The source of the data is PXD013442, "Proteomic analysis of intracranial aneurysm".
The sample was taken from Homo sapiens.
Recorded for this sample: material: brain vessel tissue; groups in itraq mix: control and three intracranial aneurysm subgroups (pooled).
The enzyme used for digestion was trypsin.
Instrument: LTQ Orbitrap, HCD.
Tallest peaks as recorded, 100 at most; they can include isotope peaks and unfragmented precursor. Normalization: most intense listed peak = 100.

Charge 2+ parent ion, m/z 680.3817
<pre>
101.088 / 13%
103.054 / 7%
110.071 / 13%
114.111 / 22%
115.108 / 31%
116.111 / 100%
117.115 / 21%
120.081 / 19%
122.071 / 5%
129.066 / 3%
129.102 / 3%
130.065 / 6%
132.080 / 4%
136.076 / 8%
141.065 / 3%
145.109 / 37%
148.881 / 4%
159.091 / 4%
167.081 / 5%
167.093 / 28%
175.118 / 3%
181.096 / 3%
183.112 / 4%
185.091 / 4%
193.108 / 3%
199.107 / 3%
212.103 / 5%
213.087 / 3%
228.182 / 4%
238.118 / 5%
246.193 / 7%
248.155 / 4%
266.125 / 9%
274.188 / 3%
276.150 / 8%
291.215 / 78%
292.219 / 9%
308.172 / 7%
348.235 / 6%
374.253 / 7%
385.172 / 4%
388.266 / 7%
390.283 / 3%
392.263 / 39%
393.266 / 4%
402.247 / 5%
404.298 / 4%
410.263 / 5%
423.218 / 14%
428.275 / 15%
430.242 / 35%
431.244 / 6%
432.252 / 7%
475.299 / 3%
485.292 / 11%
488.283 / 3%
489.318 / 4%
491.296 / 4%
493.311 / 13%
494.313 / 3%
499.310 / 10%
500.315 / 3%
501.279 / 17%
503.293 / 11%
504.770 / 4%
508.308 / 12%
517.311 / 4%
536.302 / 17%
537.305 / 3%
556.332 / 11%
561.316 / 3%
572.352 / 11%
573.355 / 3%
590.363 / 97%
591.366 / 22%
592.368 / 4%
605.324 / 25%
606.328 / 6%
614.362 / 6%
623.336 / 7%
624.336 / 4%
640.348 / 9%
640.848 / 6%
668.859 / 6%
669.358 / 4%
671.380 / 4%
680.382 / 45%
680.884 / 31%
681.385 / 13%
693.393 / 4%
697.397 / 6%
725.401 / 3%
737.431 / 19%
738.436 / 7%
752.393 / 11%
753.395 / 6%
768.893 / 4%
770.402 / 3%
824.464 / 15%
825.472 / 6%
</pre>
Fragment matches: y1 = 291.215, y2 = 392.263, y3 = 493.311, y4 = 590.363, y5 = 737.431, y6 = 824.464, b1 = 276.150, b2 = 423.218, b3 = 536.302, b4 = 623.336, b5 = 770.402, y1-NH3 = 274.188, y2-H2O = 374.253, y3-H2O = 475.299, y4-H2O = 572.352, b4-H2O = 605.324, b5-H2O = 752.393, a1 = 248.155, a3 = 508.308, prec-H2O^2 = 671.380, prec^2 = 680.382, internal PT-H2O = 181.096, internal PT = 199.107, imm(F) = 120.081, tag ion = 145.109, tag reporter = 114.111, tag reporter = 115.108, tag reporter = 116.111, tag reporter = 117.115, y1 M+1 = 292.219, y2 M+1 = 393.266, y3 M+1 = 494.313, b3 M+1 = 537.305, y4-H2O M+1 = 573.355, y4 M+1 = 591.366, y4 M+2 = 592.368, b4-H2O M+1 = 606.328, b4 M+1 = 624.336, prec^2 M+1 = 680.884, prec^2 M+2 = 681.385, y5 M+1 = 738.436, b5-H2O M+1 = 753.395, y6 M+1 = 825.472
Putative peptide: (+144.10)-MFLSFPTTK(+144.10) (0.99)
PTMs: an iTRAQ 4-plex tag on the N-terminus and an iTRAQ 4-plex tag on K9 | Formula: C59[13C]6H102N12[15N]2O15S | Intensity explained: 67% | Cleavages seen: 8 of 8